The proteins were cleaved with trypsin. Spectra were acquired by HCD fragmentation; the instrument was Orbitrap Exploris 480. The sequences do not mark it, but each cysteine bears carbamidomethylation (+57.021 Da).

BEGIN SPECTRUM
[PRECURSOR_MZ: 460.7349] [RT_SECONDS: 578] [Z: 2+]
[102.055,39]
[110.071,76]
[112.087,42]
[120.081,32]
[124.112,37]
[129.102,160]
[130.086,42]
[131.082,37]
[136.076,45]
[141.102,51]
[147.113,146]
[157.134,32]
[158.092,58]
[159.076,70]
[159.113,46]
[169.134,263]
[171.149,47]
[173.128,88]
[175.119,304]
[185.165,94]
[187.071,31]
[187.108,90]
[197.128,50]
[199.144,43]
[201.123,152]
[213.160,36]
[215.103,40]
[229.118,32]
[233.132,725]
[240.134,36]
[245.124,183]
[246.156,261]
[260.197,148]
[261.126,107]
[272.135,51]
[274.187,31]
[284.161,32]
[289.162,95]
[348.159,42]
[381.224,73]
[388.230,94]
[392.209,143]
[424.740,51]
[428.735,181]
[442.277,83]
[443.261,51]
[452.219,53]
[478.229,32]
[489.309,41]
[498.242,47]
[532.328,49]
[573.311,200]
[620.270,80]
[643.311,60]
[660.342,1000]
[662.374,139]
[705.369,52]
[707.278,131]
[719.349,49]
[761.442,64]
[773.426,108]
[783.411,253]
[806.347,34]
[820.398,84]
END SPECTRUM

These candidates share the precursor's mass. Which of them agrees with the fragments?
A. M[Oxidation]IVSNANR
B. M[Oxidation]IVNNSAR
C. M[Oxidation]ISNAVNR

C fits best.

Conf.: 0.99
Labelled peaks: 112.087 is immonium R-NH3; 158.092 is y1-NH3; 173.128 is internal IS-CO; 175.119 is y1; 197.128 is b2-CH4SO; 201.123 is internal IS; 233.132 is a2; 261.126 is b2; 272.135 is y2-NH3; 284.161 is b3-CH4SO; 289.162 is y2; 348.159 is b3; 388.230 is y3; 428.735 is precursor-CH4SO²⁺; 452.219 is precursor-NH3²⁺; 573.311 is y5; 643.311 is y6-NH3; 660.342 is y6; 773.426 is y7